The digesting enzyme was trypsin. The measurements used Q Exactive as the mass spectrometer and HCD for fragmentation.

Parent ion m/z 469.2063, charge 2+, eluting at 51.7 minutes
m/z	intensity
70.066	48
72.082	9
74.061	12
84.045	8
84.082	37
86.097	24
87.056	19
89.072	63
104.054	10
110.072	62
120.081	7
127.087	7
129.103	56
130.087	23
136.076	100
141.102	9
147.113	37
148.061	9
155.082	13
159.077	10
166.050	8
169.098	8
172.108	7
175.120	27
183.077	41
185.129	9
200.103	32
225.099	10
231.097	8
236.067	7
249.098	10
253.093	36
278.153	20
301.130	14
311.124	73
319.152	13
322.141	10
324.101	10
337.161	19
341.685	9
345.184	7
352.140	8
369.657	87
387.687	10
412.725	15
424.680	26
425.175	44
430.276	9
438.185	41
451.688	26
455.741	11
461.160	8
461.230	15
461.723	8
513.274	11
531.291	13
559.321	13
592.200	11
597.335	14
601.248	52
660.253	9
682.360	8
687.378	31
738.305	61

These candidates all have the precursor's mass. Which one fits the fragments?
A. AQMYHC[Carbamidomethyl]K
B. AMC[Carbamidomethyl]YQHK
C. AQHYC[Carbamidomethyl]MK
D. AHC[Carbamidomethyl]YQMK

C

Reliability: confident
Fragment annotation: 84.045 immonium Q-17; 84.082 immonium K-17; 104.054 immonium M; 110.072 immonium H; 129.103 y1-18; 130.087 y1-17; 136.076 immonium Y; 147.113 y1; 172.108 a2; 183.077 b2-17; 200.103 b2; 278.153 y2; 301.130 y4^2; 319.152 b3-18; 324.101 int. YC[Carbamidomethyl]; 337.161 b3; 369.657 y5^2; 425.175 y6-17^2; 438.185 y3; 461.160 int. HYC[Carbamidomethyl]; 592.200 int. HYC[Carbamidomethyl]M; 601.248 y4; 660.253 b5; 738.305 y5